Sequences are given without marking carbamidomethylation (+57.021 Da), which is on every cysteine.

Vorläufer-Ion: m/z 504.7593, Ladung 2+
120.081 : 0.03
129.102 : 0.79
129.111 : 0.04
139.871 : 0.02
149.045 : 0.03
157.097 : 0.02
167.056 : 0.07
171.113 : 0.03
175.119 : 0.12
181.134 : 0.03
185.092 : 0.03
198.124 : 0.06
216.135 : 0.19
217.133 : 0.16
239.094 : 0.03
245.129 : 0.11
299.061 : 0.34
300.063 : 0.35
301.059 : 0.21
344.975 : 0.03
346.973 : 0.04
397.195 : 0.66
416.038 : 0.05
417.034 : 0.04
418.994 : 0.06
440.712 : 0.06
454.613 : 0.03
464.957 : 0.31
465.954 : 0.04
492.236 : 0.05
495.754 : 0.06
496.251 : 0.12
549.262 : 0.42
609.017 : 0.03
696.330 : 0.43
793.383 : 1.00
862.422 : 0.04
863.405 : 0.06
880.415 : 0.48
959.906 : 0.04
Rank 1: KSPFGSTER, 99%
PTMs: none; Calculated monoisotopic mass: 1007.5036 Da; Error: +0.4 ppm; Bonds covered: 6 of 8; Protein: Male-specific lethal 1 homolog (MSL1, Q68DK7); Taxon: Homo sapiens; Measured neutral mass: 1007.504 Da; Order not shown by the fragments: S6-E8
Peak identities: Imm-F (120.081); int. SP-CO (157.097); y1+ (175.119); int. SP (185.092); b2-H2O+ (198.124); b2+ (216.135); int. PF-CO (217.133); int. PF (245.129); y7++ (397.195); y8++ (440.712); y4+ (492.236); precursor-H2O++ (495.754); y5+ (549.262); y6+ (696.330); y7+ (793.383); y8+ (880.415)

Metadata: The specimen is from Homo sapiens. Protein cleavage by trypsin. Fragmentation = HCD.